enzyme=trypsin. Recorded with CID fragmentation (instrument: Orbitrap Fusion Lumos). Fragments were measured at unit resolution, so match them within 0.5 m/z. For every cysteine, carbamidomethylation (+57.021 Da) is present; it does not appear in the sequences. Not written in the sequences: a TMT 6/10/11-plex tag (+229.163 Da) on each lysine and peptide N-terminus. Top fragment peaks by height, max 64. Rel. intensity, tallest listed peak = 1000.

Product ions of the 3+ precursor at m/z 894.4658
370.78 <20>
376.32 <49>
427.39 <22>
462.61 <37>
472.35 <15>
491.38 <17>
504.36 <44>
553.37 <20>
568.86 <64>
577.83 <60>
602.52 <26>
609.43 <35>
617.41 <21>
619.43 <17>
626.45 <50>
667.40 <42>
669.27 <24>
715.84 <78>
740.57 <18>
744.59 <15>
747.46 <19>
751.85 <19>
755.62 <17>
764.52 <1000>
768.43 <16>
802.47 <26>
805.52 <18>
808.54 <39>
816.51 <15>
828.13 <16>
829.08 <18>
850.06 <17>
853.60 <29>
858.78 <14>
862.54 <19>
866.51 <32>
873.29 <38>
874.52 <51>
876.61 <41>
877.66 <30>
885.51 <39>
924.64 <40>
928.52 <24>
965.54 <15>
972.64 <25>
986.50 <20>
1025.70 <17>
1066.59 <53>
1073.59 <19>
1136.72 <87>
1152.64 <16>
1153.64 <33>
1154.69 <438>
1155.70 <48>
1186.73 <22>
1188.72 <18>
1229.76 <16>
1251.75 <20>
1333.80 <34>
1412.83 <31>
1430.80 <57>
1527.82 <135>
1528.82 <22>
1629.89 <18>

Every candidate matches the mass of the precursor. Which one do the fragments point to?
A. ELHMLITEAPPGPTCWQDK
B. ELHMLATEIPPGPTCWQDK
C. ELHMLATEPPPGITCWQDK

Option C, ELHMLATEPPPGITCWQDK. Matched b and y fragment ions: 15 for A, 23 for B and 30 for C.

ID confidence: firm
Assignments: b4²⁺ at 370.78 | y1 at 376.32 | b5²⁺ at 427.39 | b2 at 472.35 | y2 at 491.38 | b8²⁺ at 577.83 | b3 at 609.43 | b9-H2O²⁺ at 617.41 | y3 at 619.43 | b9²⁺ at 626.45 | y9²⁺ at 667.40 | y10²⁺ at 715.84 | y11²⁺ at 764.52 | y4 at 805.52 | b13²⁺ at 808.54 | b5 at 853.60 | b6 at 924.64 | y5 at 965.54 | y6 at 1066.59 | b8-H2O at 1136.72 | b8 at 1154.69 | b8 13C at 1155.70 | b9 at 1251.75 | y9 at 1333.80 | y10-H2O at 1412.83 | y10 at 1430.80 | y11 at 1527.82 | y11 13C at 1528.82